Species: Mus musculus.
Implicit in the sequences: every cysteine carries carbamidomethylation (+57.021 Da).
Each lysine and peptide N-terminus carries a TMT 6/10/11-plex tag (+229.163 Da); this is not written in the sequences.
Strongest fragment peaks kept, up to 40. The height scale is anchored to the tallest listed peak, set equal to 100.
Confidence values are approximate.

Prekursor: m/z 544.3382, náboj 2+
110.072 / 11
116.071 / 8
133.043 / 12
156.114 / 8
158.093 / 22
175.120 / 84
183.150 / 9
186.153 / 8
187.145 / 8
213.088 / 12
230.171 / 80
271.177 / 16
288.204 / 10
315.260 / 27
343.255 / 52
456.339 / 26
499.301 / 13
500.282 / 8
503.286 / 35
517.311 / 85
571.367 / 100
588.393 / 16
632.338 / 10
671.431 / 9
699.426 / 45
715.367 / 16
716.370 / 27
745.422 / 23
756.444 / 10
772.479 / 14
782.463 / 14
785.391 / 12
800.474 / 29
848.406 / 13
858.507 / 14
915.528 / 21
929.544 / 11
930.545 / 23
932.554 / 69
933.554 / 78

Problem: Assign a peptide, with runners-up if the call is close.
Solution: LLN[Deamidated]QTLR
Match probability: 99%
Competing matches: n/a

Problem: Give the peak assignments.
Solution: 158.093 = y1-NH3; 175.120 = y1; 230.171 = intact tag; 271.177 = y2-NH3; 288.204 = y2; 315.260 = a1; 343.255 = b1; 456.339 = b2; 499.301 = y4-H2O; 500.282 = y4-NH3; 517.311 = y4; 571.367 = b3; 632.338 = y5; 671.431 = a4; 699.426 = b4; 745.422 = y6; 772.479 = a5; 782.463 = b5-H2O; 800.474 = b5

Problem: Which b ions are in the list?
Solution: b1, b2, b3, b4 and b5.